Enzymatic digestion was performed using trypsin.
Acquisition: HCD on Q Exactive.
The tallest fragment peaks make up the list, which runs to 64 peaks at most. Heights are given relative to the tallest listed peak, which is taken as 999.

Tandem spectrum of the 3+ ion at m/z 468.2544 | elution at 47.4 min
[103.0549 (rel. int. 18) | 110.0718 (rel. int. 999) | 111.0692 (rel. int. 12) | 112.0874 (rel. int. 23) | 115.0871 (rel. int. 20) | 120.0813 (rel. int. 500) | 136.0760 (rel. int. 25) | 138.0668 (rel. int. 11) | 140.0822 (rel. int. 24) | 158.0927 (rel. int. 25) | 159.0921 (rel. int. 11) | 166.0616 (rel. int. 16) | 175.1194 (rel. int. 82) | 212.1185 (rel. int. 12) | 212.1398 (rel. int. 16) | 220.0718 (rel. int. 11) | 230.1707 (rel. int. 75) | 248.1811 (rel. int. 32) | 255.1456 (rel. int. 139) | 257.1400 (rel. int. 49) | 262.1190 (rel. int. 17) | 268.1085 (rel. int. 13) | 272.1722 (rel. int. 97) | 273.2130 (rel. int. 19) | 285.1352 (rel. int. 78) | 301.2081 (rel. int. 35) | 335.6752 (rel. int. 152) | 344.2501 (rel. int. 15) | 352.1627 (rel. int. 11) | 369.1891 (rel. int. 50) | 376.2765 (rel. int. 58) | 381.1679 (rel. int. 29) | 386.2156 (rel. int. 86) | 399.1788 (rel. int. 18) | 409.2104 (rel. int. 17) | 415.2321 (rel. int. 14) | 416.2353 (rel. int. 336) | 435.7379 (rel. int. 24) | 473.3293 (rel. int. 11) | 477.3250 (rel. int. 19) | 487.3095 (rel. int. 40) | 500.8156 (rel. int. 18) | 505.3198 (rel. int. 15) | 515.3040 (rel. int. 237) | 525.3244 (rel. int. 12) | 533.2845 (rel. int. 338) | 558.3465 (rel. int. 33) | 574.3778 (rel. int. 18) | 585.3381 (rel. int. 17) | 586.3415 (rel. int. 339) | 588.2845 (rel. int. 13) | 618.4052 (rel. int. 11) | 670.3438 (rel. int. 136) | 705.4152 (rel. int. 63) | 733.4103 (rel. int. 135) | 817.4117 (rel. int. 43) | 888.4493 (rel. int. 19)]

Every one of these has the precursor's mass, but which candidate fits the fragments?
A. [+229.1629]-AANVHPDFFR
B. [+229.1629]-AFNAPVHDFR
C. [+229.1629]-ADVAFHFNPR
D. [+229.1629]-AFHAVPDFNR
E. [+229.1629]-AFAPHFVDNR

C, peptide [+229.1629]-ADVAFHFNPR.

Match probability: 99%
Labelled peaks: {"H immonium": 110.0718, "F immonium": 120.0813, "b4": 586.3415, "y4": 533.2845, "b2": 416.2353, "b3": 515.3040, "y5^2+": 335.6752, "y2-NH3": 255.1456, "y5": 670.3438, "b5": 733.4103, "y2": 272.1722, "y3": 386.2156, "y1": 175.1194, "internal FH": 285.1352, "tag ion": 230.1707, "a5": 705.4152, "y3-NH3": 369.1891, "internal FH-CO": 257.1400, "y6": 817.4117, "a3": 487.3095, "b1": 301.2081, "a4": 558.3465, "y1-NH3": 158.0927, "b6^2+": 435.7379, "R-NH3 immonium": 112.0874, "y7": 888.4493, "a1": 273.2130, "internal HFN": 399.1788, "internal FN": 262.1190, "y6^2+": 409.2104}